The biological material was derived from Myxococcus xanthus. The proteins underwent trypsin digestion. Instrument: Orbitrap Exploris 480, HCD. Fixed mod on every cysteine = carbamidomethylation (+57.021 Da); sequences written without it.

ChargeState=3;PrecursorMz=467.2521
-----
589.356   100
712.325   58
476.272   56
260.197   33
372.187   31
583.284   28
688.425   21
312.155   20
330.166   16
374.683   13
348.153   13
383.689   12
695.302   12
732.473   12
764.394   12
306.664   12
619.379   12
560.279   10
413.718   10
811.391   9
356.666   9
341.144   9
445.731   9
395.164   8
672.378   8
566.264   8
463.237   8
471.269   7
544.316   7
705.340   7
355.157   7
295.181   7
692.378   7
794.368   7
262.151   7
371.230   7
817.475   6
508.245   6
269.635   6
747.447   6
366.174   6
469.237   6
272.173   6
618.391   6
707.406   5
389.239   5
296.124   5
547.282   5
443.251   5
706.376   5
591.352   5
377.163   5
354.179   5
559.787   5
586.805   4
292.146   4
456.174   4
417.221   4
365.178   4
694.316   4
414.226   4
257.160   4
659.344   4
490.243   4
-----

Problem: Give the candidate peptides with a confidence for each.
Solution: {"KQDPNEVISEIK": 0.99}

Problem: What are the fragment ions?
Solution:
y5+ 589.356
b6+ 712.325
y4+ 476.272
y2+ 260.197
b3+ 372.187
b5+ 583.284
y6+ 688.425
int. ISE-H2O 312.155
int. ISE 330.166
b6-NH3++ 348.153
b6-NH3+ 695.302
b7+ 811.391
b6++ 356.666
int. QDP 341.144
b5-NH3+ 566.264
b3-NH3+ 355.157
y5++ 295.181
b7-NH3+ 794.368
y3-H2O+ 371.230
y7+ 817.475
b4+ 469.237
y3+ 389.239
int. ISEI 443.251
b3-H2O+ 354.179
b5++ 292.146
int. DPNE 456.174
b6-H2O+ 694.316
b2+ 257.160

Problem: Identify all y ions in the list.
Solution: y2, y3, y4, y5, y6 and y7.